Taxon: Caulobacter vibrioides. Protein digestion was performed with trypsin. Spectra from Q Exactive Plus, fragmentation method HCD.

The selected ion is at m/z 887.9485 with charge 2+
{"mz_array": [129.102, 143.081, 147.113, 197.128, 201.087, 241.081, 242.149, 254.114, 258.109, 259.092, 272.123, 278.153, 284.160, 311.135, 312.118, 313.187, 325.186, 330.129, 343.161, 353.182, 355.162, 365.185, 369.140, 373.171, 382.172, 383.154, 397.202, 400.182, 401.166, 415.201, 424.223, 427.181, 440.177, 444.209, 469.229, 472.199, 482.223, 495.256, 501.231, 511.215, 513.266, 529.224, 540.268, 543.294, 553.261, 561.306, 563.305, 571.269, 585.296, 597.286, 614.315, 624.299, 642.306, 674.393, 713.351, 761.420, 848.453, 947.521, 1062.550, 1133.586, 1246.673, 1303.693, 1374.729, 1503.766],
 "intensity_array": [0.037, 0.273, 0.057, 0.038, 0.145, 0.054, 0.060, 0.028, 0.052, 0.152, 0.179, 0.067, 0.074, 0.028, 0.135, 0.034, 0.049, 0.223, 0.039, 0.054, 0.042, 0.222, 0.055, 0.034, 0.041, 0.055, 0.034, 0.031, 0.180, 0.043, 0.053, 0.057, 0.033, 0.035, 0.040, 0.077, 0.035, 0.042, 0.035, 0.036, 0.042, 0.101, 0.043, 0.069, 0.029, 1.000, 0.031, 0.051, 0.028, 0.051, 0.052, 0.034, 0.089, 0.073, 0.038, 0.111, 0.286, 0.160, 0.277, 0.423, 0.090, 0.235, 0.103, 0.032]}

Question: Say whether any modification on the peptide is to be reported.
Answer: The answer is no.

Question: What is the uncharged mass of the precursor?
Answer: The expression (m/z − 1.00728) × 2 evaluates to 1773.882 Da.

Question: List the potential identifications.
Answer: AAEEAGLADVSSLPVSMK 0.99

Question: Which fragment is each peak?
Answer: y(1) +K (147.113); y(2) +M (278.153); y(3) +S (365.185); y(5) +PV (561.306); y(6) +L (674.393); y(7) +S (761.420); y(8) +S (848.453); y(9) +V (947.521); y(10) +D (1062.550); y(11) +A (1133.586); y(12) +L (1246.673); y(13) +G (1303.693); y(14) +A (1374.729); y(15) +E (1503.766); b(2) +AA (143.081); b(3) +E (272.123); b(4) +E (401.166); b(5) +A (472.199); b(6) +G (529.224); b(7) +L (642.306); b(8) +A (713.351); y(1)-H2O (129.102); y(5)-H2O (543.294); b(3)-H2O (254.114); b(4)-H2O (383.154); b(6)-H2O (511.215); b(7)-H2O (624.299); a(4) (373.171); a(5) (444.209); a(6) (501.231); a(7) (614.315); internal PV (197.128); internal AE (201.087); internal EE-H2O (241.081); internal AGL (242.149); internal EAG (258.109); internal EE (259.092); internal PVS (284.160); internal AEE-H2O (312.118); internal AGLA (313.187); internal AEE (330.129); internal PVSM (415.201)

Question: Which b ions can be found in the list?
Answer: b2, b3, b4, b5, b6, b7 and b8.

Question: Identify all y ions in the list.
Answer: y1, y2, y3, y5, y6, y7, y8, y9, y10, y11, y12, y13, y14 and y15.